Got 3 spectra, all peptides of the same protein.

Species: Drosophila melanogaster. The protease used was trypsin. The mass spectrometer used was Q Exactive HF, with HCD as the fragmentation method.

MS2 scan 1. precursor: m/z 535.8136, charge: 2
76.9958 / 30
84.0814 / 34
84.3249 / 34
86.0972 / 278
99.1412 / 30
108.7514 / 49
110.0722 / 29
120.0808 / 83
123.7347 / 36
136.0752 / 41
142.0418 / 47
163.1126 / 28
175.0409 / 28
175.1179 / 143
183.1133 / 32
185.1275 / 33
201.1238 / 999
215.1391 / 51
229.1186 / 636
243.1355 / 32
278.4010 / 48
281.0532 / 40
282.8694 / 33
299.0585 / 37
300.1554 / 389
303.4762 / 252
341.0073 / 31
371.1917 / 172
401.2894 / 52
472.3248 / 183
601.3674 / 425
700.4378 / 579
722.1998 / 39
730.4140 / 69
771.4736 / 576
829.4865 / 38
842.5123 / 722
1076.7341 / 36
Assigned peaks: 175.1179 y1; 401.2894 y3; 472.3248 y4; 601.3674 y5; 700.4378 y6; 771.4736 y7; 842.5123 y8; 229.1186 b2; 300.1554 b3; 371.1917 b4; 201.1238 a2; 185.1275 LA internal; 86.0972 imm L/I
Best candidate: DLAAVEALIR
Match confidence: 99%

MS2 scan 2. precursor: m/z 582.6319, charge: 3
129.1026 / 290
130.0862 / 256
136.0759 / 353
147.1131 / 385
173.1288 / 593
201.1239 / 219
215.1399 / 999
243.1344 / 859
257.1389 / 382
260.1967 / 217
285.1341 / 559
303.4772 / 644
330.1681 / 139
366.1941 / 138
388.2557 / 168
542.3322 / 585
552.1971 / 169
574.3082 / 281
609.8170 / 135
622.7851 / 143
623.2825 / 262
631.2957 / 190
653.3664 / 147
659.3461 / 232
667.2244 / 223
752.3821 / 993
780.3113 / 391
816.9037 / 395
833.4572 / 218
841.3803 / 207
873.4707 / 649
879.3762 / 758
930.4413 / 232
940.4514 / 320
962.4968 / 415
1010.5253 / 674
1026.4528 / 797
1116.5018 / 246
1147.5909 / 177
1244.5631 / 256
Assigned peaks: 147.1131 y1; 260.1967 y2; 388.2557 y3; 873.4707 y8; 1010.5253 y9; 1147.5909 y10; 609.8170 y11 2+; 659.3461 y12 2+; 752.3821 y14 2+; 816.9037 y15 2+; 243.1344 b2; 930.4413 b9; 129.1026 y1-H2O; 130.0862 y1-NH3; 215.1399 a2
Best candidate: LEADVAHHGELADQLK
Match confidence: 99%

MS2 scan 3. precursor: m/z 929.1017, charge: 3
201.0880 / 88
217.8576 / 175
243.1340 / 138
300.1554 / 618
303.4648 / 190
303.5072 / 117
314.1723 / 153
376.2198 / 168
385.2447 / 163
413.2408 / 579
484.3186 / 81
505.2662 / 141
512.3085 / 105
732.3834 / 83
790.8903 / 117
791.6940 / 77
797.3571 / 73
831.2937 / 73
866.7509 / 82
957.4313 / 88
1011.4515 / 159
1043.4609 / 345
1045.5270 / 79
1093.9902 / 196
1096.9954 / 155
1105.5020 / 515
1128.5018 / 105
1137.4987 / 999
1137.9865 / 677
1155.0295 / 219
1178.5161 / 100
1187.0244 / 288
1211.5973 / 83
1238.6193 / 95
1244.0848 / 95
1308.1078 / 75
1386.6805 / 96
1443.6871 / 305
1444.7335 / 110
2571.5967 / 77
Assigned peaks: 376.2198 y4; 505.2662 y5; 732.3834 y7; 1045.5270 y10; 1386.6805 y13; 1443.6871 y14; 790.8903 y15 2+; 957.4313 y18 2+; 1043.4609 y20 2+; 1093.9902 y21 2+; 1137.4987 y22 2+; 1187.0244 y23 2+; 1308.1078 y25 2+; 300.1554 b3; 413.2408 b4; 512.3085 b5; 797.3571 b16 2+; 1105.5020 y22-CH4SO 2+; 1128.5018 y22-H2O 2+; 1155.0295 y23-CH4SO 2+; 1178.5161 y23-NH3 2+; 385.2447 a4; 201.0880 AE internal; 243.1340 EL internal; 314.1723 AEL internal
Best candidate: VAELVSTGDDM[Oxidation]AHGGHFNAQNIEAGTK
Match confidence: 99%

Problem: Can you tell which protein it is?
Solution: Karst, isoform E (kst, A8JNJ6).